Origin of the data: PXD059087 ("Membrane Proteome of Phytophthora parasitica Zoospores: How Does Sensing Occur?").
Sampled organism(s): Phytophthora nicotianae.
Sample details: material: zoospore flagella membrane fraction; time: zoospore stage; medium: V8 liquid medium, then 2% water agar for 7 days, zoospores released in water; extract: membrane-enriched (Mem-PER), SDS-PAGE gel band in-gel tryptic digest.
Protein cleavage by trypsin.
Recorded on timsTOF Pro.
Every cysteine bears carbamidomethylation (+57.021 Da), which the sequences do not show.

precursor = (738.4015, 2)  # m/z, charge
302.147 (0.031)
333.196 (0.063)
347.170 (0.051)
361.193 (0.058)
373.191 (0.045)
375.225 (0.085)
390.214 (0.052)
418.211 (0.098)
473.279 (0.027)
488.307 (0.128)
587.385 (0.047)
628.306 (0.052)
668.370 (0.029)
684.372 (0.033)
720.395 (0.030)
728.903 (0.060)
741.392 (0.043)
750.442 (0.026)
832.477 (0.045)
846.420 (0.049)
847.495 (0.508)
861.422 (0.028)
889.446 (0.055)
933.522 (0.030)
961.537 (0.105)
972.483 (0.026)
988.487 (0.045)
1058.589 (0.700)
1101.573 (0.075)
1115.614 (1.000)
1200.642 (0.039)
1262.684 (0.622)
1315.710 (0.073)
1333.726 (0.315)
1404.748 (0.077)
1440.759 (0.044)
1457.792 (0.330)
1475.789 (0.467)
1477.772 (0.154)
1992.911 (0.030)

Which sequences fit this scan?
AAAFGPNPYVIVEK (prob. 99%)

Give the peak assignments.
mz,ion
375.225,y_3 +VEK
488.307,y_4 +I
587.385,y_5 +V
750.442,y_6 +Y
847.495,y_7 +P
961.537,y_8 +N
1058.589,y_9 +P
1115.614,y_10 +G
1262.684,y_11 +F
1333.726,y_12 +A
1404.748,y_13 +A
361.193,b_4
418.211,b_5 +G
988.487,b_10
1101.573,b_11 +I
1200.642,b_12 +V
1315.710,y_12-H2O
333.196,a_4
390.214,a_5
1475.789,precursor
347.170,internal AAFG
373.191,internal AFGP
473.279,internal PYVI
684.372,internal PNPYVI

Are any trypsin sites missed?
Zero.

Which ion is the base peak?
At m/z 1115.614: y_10, corresponding to the last 10 residues (GPNPYVIVEK), charge 1+.

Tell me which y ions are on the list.
y3, y4, y5, y6, y7, y8, y9, y10, y11, y12 and y13.

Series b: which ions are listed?
b4, b5, b10, b11 and b12.